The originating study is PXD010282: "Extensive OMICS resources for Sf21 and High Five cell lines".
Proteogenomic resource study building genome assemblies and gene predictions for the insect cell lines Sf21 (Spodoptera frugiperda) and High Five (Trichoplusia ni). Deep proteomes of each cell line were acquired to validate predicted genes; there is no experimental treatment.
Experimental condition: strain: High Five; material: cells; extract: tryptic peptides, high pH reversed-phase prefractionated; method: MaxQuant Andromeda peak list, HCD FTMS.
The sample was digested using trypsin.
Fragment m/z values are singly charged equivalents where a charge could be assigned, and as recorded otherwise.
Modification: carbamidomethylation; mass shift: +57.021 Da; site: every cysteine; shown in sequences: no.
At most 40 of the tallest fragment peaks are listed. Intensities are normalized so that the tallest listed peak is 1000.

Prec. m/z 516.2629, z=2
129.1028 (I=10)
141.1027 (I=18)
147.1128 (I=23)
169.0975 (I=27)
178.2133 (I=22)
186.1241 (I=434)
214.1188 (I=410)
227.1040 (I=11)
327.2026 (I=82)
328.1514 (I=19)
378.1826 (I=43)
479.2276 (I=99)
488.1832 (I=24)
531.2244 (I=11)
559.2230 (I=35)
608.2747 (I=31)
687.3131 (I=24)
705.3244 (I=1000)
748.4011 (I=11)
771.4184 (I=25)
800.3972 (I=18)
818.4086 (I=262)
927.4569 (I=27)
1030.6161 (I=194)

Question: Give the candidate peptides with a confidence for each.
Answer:
1. NVIPETCAK - high, 99%

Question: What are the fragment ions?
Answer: y1-H2O at 129.1028 | y1 at 147.1128 | a2 at 186.1241 | b2 at 214.1188 | internal-PE at 227.1040 | b3 at 327.2026 | internal-PET at 328.1514 | y3 at 378.1826 | y4 at 479.2276 | internal-PETC at 488.1832 | internal-PETCA at 559.2230 | y5 at 608.2747 | y6-H2O at 687.3131 | y6 at 705.3244 | y7-H2O at 800.3972 | y7 at 818.4086

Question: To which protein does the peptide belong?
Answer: Protein DIS3 homolog (LOC113500872, A0A7E5WAB7, Trichoplusia ni), residues 214 to 222.